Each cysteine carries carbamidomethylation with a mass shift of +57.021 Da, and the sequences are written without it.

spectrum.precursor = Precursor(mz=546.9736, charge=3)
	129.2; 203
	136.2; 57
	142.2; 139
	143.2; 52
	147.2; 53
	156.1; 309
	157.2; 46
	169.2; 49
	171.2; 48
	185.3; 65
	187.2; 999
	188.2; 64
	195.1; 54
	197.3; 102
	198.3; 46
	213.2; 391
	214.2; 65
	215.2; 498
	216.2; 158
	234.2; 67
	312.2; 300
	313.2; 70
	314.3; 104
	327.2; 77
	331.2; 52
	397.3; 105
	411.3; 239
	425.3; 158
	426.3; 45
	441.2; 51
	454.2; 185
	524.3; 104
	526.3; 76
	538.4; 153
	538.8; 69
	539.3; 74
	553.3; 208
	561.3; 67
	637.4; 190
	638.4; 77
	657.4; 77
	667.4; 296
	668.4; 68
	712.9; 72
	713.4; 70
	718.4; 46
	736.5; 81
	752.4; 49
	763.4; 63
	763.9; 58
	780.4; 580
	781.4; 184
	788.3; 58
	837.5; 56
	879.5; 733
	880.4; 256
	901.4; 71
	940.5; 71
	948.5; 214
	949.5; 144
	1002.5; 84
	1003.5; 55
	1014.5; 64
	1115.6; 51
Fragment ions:
m/z 187.2: a2
m/z 215.2: b2
m/z 213.2: y2
m/z 156.1: y1
m/z 312.2: y3
m/z 411.3: y4
m/z 948.5: y9
m/z 637.4: y6
m/z 949.5: y9 iso1
m/z 524.3: y5
m/z 197.3: b2-H2O or y4-H2O^2
m/z 1002.5: b10
m/z 638.4: y6 iso1
m/z 712.9: y14^2
m/z 538.8: y10^2
m/z 763.4: y15^2
m/z 788.3: b8
m/z 1003.5: b10 iso1
m/z 1115.6: b11
m/z 752.4: y7
Best hit: ITSSSSKPVDLIVVGH, very high
Elemental formula: C72H123N19O24
Theoretical neutral mass: 1637.8988 Da
Mass error: +0.1 ppm
Intensity explained: 43%
Bonds covered: 12 of 15
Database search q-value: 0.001
Taxon: Trichodesmium erythraeum
Order taken from the database: none

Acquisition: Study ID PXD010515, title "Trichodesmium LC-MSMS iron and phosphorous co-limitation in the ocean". The sample was sourced from Trichodesmium erythraeum IMS101. Protease used: trypsin. Spectrometer: Orbitrap Fusion. Fragment tolerance: 0.5 m/z.